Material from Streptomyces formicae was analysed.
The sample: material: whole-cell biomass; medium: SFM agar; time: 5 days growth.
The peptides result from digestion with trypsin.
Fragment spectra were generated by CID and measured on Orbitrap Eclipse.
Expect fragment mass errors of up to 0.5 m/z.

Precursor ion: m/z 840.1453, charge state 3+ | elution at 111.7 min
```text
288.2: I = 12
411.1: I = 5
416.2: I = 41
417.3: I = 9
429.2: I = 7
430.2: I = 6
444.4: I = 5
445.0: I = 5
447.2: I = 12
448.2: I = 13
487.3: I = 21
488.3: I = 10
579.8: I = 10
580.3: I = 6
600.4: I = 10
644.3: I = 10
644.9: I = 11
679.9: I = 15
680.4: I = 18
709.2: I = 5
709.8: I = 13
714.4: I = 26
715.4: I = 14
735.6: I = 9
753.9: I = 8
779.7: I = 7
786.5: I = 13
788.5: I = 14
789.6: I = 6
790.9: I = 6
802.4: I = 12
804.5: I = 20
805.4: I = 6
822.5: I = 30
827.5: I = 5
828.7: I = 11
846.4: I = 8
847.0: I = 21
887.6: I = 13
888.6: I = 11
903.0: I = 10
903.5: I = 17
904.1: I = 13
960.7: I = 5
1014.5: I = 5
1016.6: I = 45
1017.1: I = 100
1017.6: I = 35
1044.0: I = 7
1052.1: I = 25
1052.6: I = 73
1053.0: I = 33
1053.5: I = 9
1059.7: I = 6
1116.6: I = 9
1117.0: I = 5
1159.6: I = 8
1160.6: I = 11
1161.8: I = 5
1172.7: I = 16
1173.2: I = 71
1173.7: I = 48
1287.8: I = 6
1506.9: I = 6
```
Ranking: {"[+304.2071]-TIVGLVGDVEAFDALNLAQLR": "90%"}
Bonds covered: 14 of 20; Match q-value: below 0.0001; Organism: Streptomyces formicae; Neutral mass: 2517.414 Da; Order not shown by the fragments: T1-L5, G7-D8, D13-A14
Peak annotations:
- y2, 288.2
- y3, 416.2
- y4, 487.3
- y5, 600.4
- y6, 714.4
- y7, 827.5
- y10, 1160.6
- b5, 788.5
- b6, 887.6
- b6++, 444.4
- b8, 1059.7
- b9++, 579.8
- b10, 1287.8
- b10++, 644.3
- b11++, 679.9
- b12++, 753.9
- b14++, 846.4
- b15++, 903.5
- b17++, 1016.6
- b18++, 1052.6
- b19++, 1116.6
- b20++, 1172.7
- y3 13C, 417.3
- y6 13C, 715.4
- b5 13C, 789.6
- y10 13C, 1161.8